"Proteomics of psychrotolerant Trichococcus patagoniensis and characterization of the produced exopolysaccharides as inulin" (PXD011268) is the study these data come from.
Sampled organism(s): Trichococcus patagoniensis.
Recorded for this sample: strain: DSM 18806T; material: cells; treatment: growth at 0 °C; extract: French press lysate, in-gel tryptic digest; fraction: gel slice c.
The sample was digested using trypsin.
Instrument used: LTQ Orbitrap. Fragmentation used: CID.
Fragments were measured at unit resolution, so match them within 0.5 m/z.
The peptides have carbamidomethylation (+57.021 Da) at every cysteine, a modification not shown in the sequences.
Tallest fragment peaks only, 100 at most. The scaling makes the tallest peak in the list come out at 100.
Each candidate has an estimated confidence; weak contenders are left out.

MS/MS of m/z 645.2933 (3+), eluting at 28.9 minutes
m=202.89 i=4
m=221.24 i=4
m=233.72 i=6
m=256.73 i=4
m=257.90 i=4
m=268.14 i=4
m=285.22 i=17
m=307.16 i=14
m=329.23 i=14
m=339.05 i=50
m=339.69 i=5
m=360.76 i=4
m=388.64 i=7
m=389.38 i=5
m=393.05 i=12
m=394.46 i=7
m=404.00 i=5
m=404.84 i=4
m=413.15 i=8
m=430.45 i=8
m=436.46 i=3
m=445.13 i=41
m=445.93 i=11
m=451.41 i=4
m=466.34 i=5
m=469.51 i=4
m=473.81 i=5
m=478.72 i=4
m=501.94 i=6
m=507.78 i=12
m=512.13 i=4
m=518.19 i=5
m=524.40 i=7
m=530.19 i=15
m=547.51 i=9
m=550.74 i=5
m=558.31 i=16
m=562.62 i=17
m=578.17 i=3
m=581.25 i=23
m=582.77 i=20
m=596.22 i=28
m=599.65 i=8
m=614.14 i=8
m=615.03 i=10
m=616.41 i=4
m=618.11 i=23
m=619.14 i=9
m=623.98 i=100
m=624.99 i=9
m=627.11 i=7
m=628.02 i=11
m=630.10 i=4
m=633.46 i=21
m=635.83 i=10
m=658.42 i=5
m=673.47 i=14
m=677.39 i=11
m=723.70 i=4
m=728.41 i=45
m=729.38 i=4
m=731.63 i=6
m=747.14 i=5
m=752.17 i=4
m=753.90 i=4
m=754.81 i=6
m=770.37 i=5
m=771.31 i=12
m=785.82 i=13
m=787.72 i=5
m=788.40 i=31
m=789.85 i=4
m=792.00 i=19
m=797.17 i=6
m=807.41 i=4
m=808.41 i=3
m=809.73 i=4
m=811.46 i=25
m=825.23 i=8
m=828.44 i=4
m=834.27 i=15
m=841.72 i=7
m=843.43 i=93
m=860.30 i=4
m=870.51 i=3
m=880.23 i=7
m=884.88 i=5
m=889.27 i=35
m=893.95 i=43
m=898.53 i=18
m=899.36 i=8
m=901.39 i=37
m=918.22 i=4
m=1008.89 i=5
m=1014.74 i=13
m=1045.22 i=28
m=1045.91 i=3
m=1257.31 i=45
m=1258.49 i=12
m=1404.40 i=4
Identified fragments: {"y5++": 339.05, "y3": 393.05, "y7++": 445.13, "y4-H2O": 512.13, "y4": 530.19, "y9++": 547.51, "y14+++ or b10-H2O++": 562.62, "y10++": 582.77, "y15+++": 596.22, "b5-H2O": 623.98, "b5-H2O iso1": 624.99, "y5": 677.39, "y12++": 728.41, "b6-H2O": 752.17, "b6": 770.37, "b13++": 771.31, "y13++": 785.82, "y6": 792.00, "y14-H2O++": 834.27, "y14++": 843.43, "y7": 889.27, "y15++": 893.95, "b9": 1045.22, "b11": 1257.31, "b11 iso1": 1258.49, "b12": 1404.40}
Best candidate: FTDDYKAGFPDFHAM(+15.99)R
Estimated confidence: 99%
Modifications: oxidation on M15; Formula: C88H120N22O26S; Calculated monoisotopic mass: 1932.8465 Da; Matched intensity: 53%; Bonds covered: 11 of 15; Protein match: Ketol-acid reductoisomerase (NADP(+)) (ilvC, A0A2T5IKW6); Organism: Trichococcus patagoniensis; Neutral mass: 1932.858 Da; Residues whose order the peaks leave open: Y5-K6, G8-F9, A14-R16